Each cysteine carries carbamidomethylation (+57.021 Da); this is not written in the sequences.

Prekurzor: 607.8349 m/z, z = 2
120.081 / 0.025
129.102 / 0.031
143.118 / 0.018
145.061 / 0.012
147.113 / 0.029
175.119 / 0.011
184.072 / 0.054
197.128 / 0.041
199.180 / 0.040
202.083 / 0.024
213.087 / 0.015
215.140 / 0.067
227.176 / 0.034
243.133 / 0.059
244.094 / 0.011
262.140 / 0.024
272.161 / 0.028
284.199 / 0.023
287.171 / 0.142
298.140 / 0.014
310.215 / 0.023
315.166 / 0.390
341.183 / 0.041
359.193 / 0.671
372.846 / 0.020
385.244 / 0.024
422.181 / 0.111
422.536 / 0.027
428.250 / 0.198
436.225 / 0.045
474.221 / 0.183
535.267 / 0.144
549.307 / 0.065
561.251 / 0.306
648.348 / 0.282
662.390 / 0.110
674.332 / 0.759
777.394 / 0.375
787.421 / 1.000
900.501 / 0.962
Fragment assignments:
* 787.421 = y7
* 900.501 = y8
* 674.332 = y6
* 359.193 = y3
* 315.166 = b3
* 561.251 = y5
* 428.250 = b4
* 474.221 = y4
* 287.171 = a3
* 184.072 = b2-18
* 341.183 = y3-18
* 199.180 = LL-28 internal
* 227.176 = LL internal
* 129.102 = y1-18
* 147.113 = y1
* 262.140 = y2
* 202.083 = b2
* 284.199 = GLL internal
* 213.087 = DP internal
* 145.061 = b1
Candidate sequences:
#1 [+43.0058]-TGLLLLSDPDK 0.90
Mass error: -0.1 ppm; Share of listed intensity explained: 77%; Bond coverage: 10 of 10; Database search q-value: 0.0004; From protein: Inter-alpha-trypsin inhibitor heavy chain H4 (ITIH4, Q14624); Residues: 832-842; Observed mass: 1213.655 Da; Order taken from the database: none

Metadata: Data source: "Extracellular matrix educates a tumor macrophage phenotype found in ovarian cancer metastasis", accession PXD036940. Sampled organism(s): Homo sapiens. Conditions of this sample: clinical group: ovarian cancer metastasis; extract: ECM enrichment, urea solubilization, trypsin digest. Proteins were subjected to digestion with trypsin. Source instrument: Q Exactive.